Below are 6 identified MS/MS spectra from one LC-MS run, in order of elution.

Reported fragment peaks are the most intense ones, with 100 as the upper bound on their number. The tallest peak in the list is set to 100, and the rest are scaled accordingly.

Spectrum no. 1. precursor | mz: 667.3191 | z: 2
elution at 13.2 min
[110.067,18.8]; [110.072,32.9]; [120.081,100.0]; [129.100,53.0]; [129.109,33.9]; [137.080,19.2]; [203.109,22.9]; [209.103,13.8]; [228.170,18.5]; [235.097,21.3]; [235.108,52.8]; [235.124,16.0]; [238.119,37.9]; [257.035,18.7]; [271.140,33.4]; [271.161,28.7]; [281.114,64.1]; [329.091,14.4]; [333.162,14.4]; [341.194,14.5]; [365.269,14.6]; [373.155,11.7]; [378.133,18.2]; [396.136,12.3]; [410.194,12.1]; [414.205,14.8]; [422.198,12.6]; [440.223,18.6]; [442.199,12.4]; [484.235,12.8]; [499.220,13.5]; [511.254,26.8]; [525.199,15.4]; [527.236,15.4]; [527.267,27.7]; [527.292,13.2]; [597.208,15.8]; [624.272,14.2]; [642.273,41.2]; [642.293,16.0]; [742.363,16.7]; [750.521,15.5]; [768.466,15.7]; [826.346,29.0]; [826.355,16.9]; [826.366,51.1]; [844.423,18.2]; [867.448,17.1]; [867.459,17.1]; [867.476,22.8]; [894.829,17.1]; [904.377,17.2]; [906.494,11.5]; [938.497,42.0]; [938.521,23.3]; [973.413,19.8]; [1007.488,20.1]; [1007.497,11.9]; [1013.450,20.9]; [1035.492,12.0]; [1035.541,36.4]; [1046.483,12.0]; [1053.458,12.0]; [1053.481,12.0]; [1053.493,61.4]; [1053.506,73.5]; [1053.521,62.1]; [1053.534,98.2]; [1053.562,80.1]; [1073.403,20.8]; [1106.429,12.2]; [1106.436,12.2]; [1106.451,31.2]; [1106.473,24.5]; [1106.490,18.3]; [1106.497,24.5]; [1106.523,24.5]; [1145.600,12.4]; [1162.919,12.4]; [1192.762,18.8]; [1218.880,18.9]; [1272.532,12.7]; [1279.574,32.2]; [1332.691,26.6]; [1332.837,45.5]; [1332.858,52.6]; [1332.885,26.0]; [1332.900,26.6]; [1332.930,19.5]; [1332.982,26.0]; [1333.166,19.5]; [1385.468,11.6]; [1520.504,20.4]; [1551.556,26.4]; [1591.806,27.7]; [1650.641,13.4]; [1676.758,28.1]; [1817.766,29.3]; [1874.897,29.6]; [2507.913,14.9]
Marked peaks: 281.114 (y2 +FD), 396.136 (y3 +D), 1106.473 (y11), 228.170 (b2 +VK), 867.459 (b9), 938.497 (b10 +A), 1053.521 (b11 +D), 527.267 (b11^2+), 378.133 (y3-H2O), 904.377 (y9-H2O), 120.081 (imm. F)
Interpretation: VKPSPSAAEADFD
P(correct): 0.90
Other contenders: -

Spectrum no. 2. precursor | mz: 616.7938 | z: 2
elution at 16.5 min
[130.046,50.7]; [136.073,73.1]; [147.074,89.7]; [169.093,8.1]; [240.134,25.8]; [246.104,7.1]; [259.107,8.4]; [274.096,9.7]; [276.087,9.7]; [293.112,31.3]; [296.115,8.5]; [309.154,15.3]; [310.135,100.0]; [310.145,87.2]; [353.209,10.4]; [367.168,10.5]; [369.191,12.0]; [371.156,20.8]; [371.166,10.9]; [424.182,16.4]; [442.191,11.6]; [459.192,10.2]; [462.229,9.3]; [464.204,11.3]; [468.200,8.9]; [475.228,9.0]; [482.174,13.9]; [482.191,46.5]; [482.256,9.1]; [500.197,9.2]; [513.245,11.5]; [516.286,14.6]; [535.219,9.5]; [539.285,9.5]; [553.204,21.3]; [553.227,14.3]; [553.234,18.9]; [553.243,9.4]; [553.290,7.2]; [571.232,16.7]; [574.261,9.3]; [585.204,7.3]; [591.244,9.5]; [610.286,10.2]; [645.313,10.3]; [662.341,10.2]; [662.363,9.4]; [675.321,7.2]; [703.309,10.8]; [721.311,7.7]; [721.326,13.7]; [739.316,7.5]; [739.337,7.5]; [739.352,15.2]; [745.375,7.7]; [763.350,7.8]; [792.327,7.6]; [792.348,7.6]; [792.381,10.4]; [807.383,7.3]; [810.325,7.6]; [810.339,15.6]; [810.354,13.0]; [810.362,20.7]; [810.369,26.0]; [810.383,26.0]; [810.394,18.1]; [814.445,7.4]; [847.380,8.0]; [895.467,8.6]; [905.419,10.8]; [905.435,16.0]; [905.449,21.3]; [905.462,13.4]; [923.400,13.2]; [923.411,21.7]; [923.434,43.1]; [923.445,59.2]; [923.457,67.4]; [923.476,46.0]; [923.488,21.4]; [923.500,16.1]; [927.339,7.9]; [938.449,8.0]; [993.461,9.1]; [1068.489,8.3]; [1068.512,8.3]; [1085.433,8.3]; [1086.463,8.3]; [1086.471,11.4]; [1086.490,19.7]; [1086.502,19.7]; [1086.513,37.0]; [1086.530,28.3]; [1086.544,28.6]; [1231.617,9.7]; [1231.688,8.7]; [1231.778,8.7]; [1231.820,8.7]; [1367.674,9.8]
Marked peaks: 147.074 (y1 +Q), 310.135 (y2 +Y), 662.341 (y6), 500.197 (b5), 571.232 (b6 +A), 739.316 (b8 +PA), 810.362 (b9 +A), 923.445 (b10 +L), 1086.513 (b11 +Y), 130.046 (y1-NH3), 293.112 (y2-NH3), 645.313 (y6-NH3), 296.115 (b3-H2O), 367.168 (b4-H2O), 482.191 (b5-H2O), 553.227 (b6-H2O), 721.311 (b8-H2O), 792.348 (b9-H2O), 905.435 (b10-H2O), 1068.489 (b11-H2O), 240.134 (APA internal), 371.156 (PSAD internal), 442.191 (PSADA internal), 516.286 (PAALY internal), 136.073 (imm. Y)
Interpretation: EPSADAPAALYQ
P(correct): 0.99
Other contenders: -

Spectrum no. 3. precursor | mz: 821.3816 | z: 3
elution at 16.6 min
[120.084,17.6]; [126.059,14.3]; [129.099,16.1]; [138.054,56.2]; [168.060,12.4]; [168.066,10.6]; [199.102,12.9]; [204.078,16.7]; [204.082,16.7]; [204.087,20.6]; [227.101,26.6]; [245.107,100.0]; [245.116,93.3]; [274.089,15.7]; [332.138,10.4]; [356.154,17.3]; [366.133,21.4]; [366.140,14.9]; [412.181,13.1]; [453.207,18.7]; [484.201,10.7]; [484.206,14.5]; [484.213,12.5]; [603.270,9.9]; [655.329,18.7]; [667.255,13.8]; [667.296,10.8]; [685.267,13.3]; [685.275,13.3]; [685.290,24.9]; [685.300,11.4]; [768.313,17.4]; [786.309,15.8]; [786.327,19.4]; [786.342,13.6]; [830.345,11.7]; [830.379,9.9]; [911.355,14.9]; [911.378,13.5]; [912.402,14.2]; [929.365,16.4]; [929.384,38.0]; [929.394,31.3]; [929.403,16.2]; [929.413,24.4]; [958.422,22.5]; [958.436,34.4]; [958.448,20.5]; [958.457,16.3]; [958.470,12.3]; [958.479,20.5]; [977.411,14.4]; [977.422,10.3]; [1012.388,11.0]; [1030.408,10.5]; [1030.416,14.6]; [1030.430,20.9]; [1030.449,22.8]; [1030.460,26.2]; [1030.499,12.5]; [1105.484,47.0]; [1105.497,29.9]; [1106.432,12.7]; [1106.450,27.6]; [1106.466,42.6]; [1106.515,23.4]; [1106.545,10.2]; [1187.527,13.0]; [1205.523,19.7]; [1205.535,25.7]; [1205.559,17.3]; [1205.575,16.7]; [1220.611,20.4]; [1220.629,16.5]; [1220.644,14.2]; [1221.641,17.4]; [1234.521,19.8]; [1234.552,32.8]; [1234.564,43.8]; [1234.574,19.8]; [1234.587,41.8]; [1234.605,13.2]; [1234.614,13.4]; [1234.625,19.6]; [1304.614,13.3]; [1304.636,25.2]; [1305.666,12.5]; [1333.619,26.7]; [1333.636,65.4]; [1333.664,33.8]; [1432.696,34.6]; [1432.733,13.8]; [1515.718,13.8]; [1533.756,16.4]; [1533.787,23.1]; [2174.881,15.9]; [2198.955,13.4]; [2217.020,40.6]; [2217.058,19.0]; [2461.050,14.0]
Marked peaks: 245.116 (y2 +PE), 332.138 (y3 +S), 929.384 (y8), 1030.430 (y9 +T), 655.329 (b7), 958.448 (b10 +SSE), 1105.497 (b11 +F), 1234.564 (b12 +E), 1333.619 (b13 +V), 667.296 (b13^2+), 1432.696 (b14 +V), 1533.756 (b15 +T), 227.101 (y2-H2O), 685.275 (y6-H2O), 911.378 (y8-H2O), 1012.388 (y9-H2O), 1515.718 (b15-H2O), 484.201 (PEEQ internal)
Interpretation: KPPSSGTSSEFEVVTPEEQNSPE
P(correct): 0.90
Other contenders: -

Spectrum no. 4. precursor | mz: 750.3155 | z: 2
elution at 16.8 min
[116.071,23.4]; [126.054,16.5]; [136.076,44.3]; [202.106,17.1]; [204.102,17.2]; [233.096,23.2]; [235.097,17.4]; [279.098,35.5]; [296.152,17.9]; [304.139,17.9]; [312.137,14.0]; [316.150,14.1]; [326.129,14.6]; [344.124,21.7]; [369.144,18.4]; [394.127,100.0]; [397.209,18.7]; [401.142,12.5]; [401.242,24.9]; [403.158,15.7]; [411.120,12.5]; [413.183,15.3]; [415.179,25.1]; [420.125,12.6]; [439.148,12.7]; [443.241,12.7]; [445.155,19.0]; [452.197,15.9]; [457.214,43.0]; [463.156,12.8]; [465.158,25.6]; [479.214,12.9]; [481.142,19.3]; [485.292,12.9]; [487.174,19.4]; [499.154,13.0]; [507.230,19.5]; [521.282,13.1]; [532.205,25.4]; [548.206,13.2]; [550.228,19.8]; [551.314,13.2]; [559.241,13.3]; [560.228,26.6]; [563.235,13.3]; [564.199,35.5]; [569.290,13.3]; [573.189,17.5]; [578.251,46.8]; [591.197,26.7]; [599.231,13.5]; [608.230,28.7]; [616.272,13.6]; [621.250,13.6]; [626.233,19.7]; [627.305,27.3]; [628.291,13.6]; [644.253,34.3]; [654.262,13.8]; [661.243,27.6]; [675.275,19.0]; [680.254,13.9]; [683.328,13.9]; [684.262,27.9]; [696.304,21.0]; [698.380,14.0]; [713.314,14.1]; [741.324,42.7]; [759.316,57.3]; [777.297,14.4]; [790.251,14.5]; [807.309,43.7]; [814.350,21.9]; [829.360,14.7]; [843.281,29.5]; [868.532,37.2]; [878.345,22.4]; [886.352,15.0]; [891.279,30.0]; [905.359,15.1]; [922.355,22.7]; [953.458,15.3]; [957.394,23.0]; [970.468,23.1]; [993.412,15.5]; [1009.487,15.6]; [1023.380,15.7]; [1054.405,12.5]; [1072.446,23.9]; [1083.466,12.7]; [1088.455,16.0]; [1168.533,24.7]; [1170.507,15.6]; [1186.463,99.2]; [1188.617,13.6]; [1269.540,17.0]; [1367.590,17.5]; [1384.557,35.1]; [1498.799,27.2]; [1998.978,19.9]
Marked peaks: 116.071 (y1 +P), 759.316 (y7), 993.412 (y9 +AY), 279.098 (b2 +YD), 394.127 (b3 +D), 578.251 (b5 +IA), 741.324 (b6 +Y), 957.394 (b8 +SE), 1186.463 (b10 +DN), 1384.557 (b12 +PT), 654.262 (y6-H2O), 905.359 (y8-NH3), 560.228 (b5-H2O), 1054.405 (b9-H2O), 713.314 (a6), 415.179 (DDIA internal), 136.076 (imm. Y)
Interpretation: YDDIAYSEDNPTP
P(correct): 0.99
Other contenders: -

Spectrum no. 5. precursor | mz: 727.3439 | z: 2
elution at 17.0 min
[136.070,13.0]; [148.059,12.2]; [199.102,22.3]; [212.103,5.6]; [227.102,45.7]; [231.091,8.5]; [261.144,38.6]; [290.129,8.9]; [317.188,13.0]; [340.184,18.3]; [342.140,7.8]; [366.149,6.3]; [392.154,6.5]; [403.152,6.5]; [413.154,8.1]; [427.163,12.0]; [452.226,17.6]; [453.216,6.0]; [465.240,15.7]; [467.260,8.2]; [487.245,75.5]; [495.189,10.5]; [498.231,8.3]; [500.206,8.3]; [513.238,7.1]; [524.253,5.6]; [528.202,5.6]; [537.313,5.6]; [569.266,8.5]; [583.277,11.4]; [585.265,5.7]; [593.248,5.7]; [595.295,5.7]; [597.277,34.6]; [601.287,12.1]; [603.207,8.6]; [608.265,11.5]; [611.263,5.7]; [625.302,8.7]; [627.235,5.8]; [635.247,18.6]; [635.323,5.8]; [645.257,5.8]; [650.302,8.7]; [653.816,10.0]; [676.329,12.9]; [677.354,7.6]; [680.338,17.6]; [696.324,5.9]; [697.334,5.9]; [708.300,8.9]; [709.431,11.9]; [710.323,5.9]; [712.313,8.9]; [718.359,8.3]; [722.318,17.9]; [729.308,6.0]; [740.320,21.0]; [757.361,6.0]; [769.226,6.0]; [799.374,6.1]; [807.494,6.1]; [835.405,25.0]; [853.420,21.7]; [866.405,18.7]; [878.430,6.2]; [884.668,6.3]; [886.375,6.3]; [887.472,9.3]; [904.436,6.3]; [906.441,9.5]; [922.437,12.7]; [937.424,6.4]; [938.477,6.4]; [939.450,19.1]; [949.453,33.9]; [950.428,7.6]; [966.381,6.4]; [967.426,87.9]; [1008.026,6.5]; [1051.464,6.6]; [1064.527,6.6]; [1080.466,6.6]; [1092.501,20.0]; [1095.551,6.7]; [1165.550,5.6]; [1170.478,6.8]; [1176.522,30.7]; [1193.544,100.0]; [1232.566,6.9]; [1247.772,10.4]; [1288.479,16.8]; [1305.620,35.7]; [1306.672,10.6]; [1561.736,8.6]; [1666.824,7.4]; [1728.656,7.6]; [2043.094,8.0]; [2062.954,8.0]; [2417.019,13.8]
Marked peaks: 148.059 (y1 +E), 261.144 (y2 +L), 487.245 (y4 +PE), 601.287 (y5 +N), 938.477 (y8 +HSL), 403.152 (b4), 740.320 (b7 +IHS), 853.420 (b8 +L), 967.426 (b9 +N), 1064.527 (b10 +P), 1193.544 (b11 +E), 597.277 (b11^2+), 1306.672 (b12 +L), 653.816 (b12^2+), 583.277 (y5-H2O), 697.334 (y6-NH3), 498.231 (b5-H2O), 722.318 (b7-H2O), 835.405 (b8-H2O), 949.453 (b9-H2O), 950.428 (b9-NH3), 524.253 (b10-NH3^2+), 1176.522 (b11-NH3), 939.450 (a9), 1165.550 (a11), 718.359 (precursor-H2O^2+), 212.103 (NP internal), 227.102 (PE internal), 340.184 (PEL internal), 452.226 (HSLN internal), 453.216 (DIHS internal)
Interpretation: TGEDIHSLNPELE
P(correct): 0.99
Other contenders: -

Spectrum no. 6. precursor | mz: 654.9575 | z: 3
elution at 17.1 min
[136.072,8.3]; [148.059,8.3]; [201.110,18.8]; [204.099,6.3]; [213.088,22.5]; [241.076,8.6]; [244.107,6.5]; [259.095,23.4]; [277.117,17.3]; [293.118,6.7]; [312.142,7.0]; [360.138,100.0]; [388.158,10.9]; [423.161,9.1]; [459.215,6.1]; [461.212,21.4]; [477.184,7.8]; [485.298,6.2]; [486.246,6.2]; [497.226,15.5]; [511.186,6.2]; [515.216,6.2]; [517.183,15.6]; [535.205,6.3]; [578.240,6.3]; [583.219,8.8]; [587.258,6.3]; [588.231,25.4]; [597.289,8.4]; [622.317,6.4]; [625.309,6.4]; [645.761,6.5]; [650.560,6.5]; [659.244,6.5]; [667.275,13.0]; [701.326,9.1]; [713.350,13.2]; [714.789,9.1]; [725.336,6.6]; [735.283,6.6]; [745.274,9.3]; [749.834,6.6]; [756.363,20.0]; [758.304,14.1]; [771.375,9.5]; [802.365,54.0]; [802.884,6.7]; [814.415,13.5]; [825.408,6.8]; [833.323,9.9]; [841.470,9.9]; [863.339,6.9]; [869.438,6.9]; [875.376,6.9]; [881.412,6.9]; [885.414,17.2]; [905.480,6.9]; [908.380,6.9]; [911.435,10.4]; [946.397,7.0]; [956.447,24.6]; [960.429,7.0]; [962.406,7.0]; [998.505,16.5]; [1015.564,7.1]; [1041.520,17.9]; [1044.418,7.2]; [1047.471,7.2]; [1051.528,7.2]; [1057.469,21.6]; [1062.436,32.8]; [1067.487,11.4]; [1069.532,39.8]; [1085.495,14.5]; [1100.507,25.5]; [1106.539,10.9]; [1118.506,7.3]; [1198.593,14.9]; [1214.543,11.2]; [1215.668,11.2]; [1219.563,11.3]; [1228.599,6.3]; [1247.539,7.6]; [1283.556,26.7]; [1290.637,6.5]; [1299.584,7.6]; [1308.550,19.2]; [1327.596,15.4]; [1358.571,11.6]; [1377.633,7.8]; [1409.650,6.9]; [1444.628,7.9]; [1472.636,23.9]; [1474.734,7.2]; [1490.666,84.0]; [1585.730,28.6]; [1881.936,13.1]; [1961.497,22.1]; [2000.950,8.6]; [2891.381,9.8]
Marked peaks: 148.059 (y1 +E), 360.138 (y3 +PD), 587.258 (y5 +NL), 1100.507 (y9), 1228.599 (y10 +Q), 277.117 (b2 +EF), 535.205 (b4 +EE), 735.283 (b6 +AE), 863.339 (b7 +Q), 962.406 (b8 +V), 1118.506 (b9 +R), 1247.539 (b10 +E), 1490.666 (b12 +EN), 802.365 (b13^2+ +L), 908.380 (b15^2+ +PD), 388.158 (b3-H2O), 517.183 (b4-H2O), 588.231 (b5-H2O), 1358.571 (b11-H2O), 1472.636 (b12-H2O), 1585.730 (b13-H2O), 1219.563 (a10)
Interpretation: EFEEAEQVREENLPDE
P(correct): 0.99
Other contenders: -

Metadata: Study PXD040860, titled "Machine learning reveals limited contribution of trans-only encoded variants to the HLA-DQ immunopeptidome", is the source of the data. The sample was prepared from Homo sapiens. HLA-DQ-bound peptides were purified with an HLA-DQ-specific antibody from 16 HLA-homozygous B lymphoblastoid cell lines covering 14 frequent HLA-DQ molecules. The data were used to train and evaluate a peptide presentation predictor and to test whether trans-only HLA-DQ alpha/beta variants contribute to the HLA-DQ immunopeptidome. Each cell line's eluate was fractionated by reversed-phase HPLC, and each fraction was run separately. Recorded for this sample: run type: fraction series; strain: IHW09023; material: HLA-homozygous B lymphoblastoid cells; medium: RPMI with 15% fetal bovine serum and sodium pyruvate; extract: HLA-DQ-bound peptides (SPVL3 antibody affinity eluate); fraction: RP-HPLC fraction 19. No protease digestion was performed before the peptides were measured. Spectrometer: TripleTOF 5600.